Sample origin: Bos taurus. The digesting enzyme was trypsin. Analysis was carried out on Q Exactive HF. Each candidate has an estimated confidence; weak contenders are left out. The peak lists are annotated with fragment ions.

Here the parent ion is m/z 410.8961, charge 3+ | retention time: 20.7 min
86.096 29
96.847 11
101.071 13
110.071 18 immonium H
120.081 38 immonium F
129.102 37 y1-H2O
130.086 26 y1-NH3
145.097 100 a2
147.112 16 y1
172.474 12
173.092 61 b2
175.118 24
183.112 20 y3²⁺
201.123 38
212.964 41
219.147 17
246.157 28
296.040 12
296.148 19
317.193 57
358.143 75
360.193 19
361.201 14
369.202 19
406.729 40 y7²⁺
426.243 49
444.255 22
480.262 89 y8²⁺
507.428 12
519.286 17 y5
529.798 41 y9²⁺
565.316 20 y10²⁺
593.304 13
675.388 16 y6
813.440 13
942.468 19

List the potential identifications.
TAVFHRPGAFK
Certainty: 99%

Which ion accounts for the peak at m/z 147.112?
The peak at m/z 147.112 is the ion y1, which here means the last residue (K), charge 1+.